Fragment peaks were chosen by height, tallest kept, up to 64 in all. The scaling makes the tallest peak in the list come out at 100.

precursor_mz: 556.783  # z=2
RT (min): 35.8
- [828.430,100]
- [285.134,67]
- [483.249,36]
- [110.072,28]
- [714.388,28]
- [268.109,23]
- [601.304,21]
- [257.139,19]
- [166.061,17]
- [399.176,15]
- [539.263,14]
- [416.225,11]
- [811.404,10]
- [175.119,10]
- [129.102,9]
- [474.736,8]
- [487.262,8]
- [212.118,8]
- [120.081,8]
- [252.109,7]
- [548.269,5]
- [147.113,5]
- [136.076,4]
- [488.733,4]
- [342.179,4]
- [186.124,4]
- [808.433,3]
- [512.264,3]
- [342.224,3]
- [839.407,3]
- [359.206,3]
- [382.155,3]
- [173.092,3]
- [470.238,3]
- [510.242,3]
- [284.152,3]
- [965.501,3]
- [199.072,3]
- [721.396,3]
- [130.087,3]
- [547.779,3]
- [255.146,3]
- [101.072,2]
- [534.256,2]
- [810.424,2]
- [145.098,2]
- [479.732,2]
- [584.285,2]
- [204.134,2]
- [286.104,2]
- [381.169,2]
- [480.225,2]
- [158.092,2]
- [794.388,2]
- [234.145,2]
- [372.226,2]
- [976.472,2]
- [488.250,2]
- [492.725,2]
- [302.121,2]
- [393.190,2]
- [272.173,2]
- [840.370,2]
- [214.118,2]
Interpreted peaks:
175.12  y1 +R
359.21  y3 +PS
416.23  y4 +G
487.26  y5 +A
601.30  y6 +N
714.39  y7 +L
828.43  y8 +N
483.25  y9^2 +H
285.13  b2 +FH
399.18  b3 +N
512.26  b4 +L
158.09  y1-NH3
342.18  y3-NH3
470.24  y5-NH3
810.42  y8-H2O
811.40  y8-NH3
474.74  y9-NH3^2
381.17  b3-H2O
382.16  b3-NH3
257.14  a2
547.78  precursor-H2O^2
548.27  precursor-NH3^2
252.11  int HN
110.07  H immonium
120.08  F immonium
Match: FHNLNAGPSR
Posterior probability: 0.99
Protein: Glycerol-3-phosphate dehydrogenase, mitochondrial (Gpd2, Q64521); Protein positions: 454-463; Organism: Mus musculus

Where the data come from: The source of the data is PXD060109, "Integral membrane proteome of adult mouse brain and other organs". Species of origin: Mus musculus. Sample details: genotype: wild type; material: kidney; extract: integral membrane fraction (carbonate-extracted); time: adult. The enzyme used for digestion was trypsin.